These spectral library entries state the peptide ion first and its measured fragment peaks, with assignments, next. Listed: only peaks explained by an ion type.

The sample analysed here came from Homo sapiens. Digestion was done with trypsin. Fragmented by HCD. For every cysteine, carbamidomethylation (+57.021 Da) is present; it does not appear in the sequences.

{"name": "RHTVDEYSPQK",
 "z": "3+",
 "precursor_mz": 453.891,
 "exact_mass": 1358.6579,
 "ions": [[110.072, 7, "immonium H"], [129.102, 19, "y1-18"], [130.086, 11, "y1-17"], [136.075, 57, "immonium Y"], [147.113, 12, "y1"], [147.587, 13, "b2(2+)"], [157.097, 2, "SP-28 internal"], [173.128, 14, "TV-28 internal"], [185.092, 3, "SP internal"], [186.615, 2, "y3(2+)"], [189.106, 20, "b3-18(2+)"], [198.110, 40, "b3(2+)"], [201.123, 2, "TV internal"], [215.102, 5, "VD internal"], [217.082, 8, "DE-28 internal"], [223.107, 4, "YS-28 internal"], [226.118, 35, "PQ internal"], [230.131, 2, "y4(2+)"], [238.640, 7, "b4-18(2+)"], [239.114, 2, "HT internal"], [245.076, 17, "DE internal"], [247.645, 7, "b4(2+)"], [251.102, 2, "YS internal"], [257.160, 7, "y2-18"], [258.144, 14, "y2-17"], [266.173, 4, "a2"], [275.170, 9, "y2"], [277.140, 6, "b2-17"], [294.167, 52, "b2"], [296.153, 8, "b5-18(2+)"], [305.158, 59, "b5(2+)"], [354.213, 6, "y3-18"], [355.197, 7, "y3-17"], [360.675, 5, "b6-18(2+)"], [367.219, 4, "a3"], [369.679, 24, "b6(2+)"], [372.223, 100, "y3"], [377.203, 27, "b3-18"], [395.214, 50, "b3"], [408.138, 2, "DEY internal"], [441.246, 8, "y4-18"], [447.888, 7, "precursor-18(3+)"], [451.213, 6, "b7(2+)"], [459.255, 49, "y4"], [466.288, 11, "a4"], [485.721, 13, "b8-18(2+)"], [494.282, 19, "b4"], [494.728, 8, "b8(2+)"], [495.168, 2, "DEYS internal"], [591.297, 5, "b5-18"], [604.309, 5, "y5-18"], [609.309, 49, "b5"], [622.319, 34, "y5"], [710.352, 7, "a6"], [720.336, 6, "b6-18"], [733.348, 12, "y6-18"], [738.352, 48, "b6"], [751.358, 19, "y6"], [848.374, 6, "y7-18"], [866.388, 68, "y7"], [873.421, 4, "a7"], [901.415, 9, "b7"], [960.445, 2, "a8"], [965.454, 4, "y8"], [970.441, 9, "b8-18"], [988.445, 12, "b8"]]}
Certainty: confident

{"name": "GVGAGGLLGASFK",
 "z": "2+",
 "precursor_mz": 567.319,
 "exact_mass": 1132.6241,
 "ions": [[120.081, 3, "immonium F"], [129.065, 4, "GA internal"], [129.102, 89, "a2"], [130.086, 2, "y1-17"], [147.112, 9, "y1"], [157.097, 35, "b2"], [186.087, 3, "GAG internal"], [214.118, 48, "b3"], [228.135, 2, "VGA internal"], [243.109, 6, "GAGG internal"], [257.160, 25, "a4"], [285.155, 10, "b4"], [294.181, 11, "y2"], [381.214, 15, "y3"], [452.250, 11, "y4"], [480.266, 6, "y11-18(2+)"], [494.274, 5, "b7-18"], [509.271, 54, "y5"], [558.314, 25, "precursor-18(2+)"], [622.356, 43, "y6"], [735.436, 14, "y7"], [792.465, 30, "y8"], [849.480, 100, "y9"], [920.521, 17, "y10"], [977.539, 96, "y11"]]}
Certainty: confident

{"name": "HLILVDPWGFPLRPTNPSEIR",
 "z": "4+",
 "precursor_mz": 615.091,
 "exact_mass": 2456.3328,
 "ions": [[175.119, 4, "y1"], [183.150, 6, "PL-28 internal"], [211.144, 4, "PL internal"], [223.156, 5, "a2"], [251.150, 14, "b2"], [256.145, 7, "PW-28 internal"], [284.139, 8, "PW internal"], [288.203, 11, "y2"], [328.187, 4, "LVD internal"], [346.224, 4, "b3-18"], [364.234, 9, "b3"], [394.737, 5, "b7(2+)"], [427.242, 3, "y11(3+)"], [477.318, 12, "b4"], [576.387, 13, "b5"], [589.650, 8, "y15(3+)"], [591.834, 3, "y10(2+)"], [601.332, 5, "y5"], [631.847, 5, "y11-17(2+)"], [640.359, 75, "y11(2+)"], [673.404, 8, "b6-18"], [691.414, 36, "b6"], [713.894, 19, "y12(2+)"], [742.404, 100, "y13(2+)"], [770.457, 4, "b7-18"], [788.467, 9, "b7"], [835.444, 18, "y14(2+)"], [883.970, 9, "y15(2+)"], [913.474, 7, "y8"], [1031.567, 12, "b9"]]}
Certainty: confident

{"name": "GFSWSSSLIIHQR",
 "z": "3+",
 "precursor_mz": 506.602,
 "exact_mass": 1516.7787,
 "ions": [[110.072, 54, "immonium H"], [120.081, 97, "immonium F"], [159.092, 41, "immonium W"], [175.120, 9, "y1"], [177.102, 100, "a2"], [187.087, 6, "b2-18"], [205.098, 24, "b2"], [274.120, 21, "b3-18"], [292.129, 5, "b3"], [303.178, 16, "y2"], [440.236, 45, "y3"], [500.593, 5, "precursor-18(3+)"], [520.797, 43, "y9(2+)"], [553.322, 44, "y4"], [613.837, 8, "y10(2+)"], [648.848, 5, "y11-17(2+)"], [657.351, 19, "y11(2+)"], [666.407, 37, "y5"], [779.489, 14, "y6"], [866.518, 6, "y7"], [953.547, 21, "y8"], [1040.584, 31, "y9"]]}
Certainty: confident